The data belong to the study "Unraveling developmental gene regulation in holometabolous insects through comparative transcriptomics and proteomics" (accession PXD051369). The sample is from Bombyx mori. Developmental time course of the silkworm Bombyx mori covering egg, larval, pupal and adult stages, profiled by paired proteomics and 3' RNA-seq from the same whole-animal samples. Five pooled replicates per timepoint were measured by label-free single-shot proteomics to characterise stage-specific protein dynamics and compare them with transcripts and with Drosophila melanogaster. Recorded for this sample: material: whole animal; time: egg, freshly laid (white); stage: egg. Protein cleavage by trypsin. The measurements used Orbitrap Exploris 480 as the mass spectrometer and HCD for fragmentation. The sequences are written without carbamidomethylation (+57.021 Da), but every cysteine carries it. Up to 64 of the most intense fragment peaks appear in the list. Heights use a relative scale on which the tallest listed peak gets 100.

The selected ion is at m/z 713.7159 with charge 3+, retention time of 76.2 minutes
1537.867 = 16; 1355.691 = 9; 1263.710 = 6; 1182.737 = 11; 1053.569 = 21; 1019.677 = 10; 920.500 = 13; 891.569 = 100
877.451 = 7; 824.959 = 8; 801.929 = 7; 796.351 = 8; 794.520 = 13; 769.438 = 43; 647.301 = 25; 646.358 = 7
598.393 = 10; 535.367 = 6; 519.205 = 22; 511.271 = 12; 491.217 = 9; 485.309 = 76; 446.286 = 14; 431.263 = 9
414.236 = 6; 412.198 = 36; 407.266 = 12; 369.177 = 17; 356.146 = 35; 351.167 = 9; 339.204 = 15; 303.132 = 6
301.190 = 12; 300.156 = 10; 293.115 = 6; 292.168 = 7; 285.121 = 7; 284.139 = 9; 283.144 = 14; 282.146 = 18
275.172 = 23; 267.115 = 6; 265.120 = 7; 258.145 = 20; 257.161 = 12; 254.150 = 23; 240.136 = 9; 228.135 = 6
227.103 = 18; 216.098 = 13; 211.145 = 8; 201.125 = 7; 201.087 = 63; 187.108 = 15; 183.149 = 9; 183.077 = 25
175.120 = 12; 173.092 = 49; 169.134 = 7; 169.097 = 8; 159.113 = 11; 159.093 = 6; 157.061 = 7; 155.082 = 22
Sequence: EAVSSQPEEYKPPVIPIQK [0.99]
Mods: none | Calculated monoisotopic mass: 2138.1259 Da | Mass error: -0.0 ppm | Backbone bonds with an ion: 9 of 18 | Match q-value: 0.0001 | Taxon: Bombyx mori | Neutral mass: 2138.126 Da
Assigned peaks:
1537.867 = 16 "y13"; 1355.691 = 9 "none"; 1263.710 = 6 "none"; 1182.737 = 11 "y10"; 1053.569 = 21 "none"; 1019.677 = 10 "none"; 920.500 = 13 "y16++"; 891.569 = 100 "y8"
877.451 = 7 "none"; 824.959 = 8 "y14-NH3++"; 801.929 = 7 "none"; 796.351 = 8 "none"; 794.520 = 13 "y7"; 769.438 = 43 "y13++"; 647.301 = 25 "none"; 646.358 = 7 "none"
598.393 = 10 "y5"; 535.367 = 6 "none"; 519.205 = 22 "none"; 511.271 = 12 "none"; 491.217 = 9 "none"; 485.309 = 76 "y4"; 446.286 = 14 "y8++"; 431.263 = 9 "none"
414.236 = 6 "none"; 412.198 = 36 "none"; 407.266 = 12 "internal-PPVI"; 369.177 = 17 "b4-H2O"; 356.146 = 35 "internal-PEE"; 351.167 = 9 "none"; 339.204 = 15 "internal-PIQ"; 303.132 = 6 "internal-SSQ"
301.190 = 12 "none"; 300.156 = 10 "b3"; 293.115 = 6 "internal-EY"; 292.168 = 7 "internal-YK"; 285.121 = 7 "internal-SSQ-H2O"; 284.139 = 9 "none"; 283.144 = 14 "none"; 282.146 = 18 "b3-H2O"
275.172 = 23 "y2"; 267.115 = 6 "none"; 265.120 = 7 "internal-EY-CO"; 258.145 = 20 "y2-NH3"; 257.161 = 12 "y2-H2O"; 254.150 = 23 "none"; 240.136 = 9 "none"; 228.135 = 6 "none"
227.103 = 18 "internal-PE"; 216.098 = 13 "internal-SQ"; 211.145 = 8 "internal-IP"; 201.125 = 7 "none"; 201.087 = 63 "b2"; 187.108 = 15 "internal-VS"; 183.149 = 9 "internal-IP-CO"; 183.077 = 25 "b2-H2O"
175.120 = 12 "none"; 173.092 = 49 "a2"; 169.134 = 7 "none"; 169.097 = 8 "internal-VS-H2O"; 159.113 = 11 "internal-VS-CO"; 159.093 = 6 "none"; 157.061 = 7 "none"; 155.082 = 22 "none"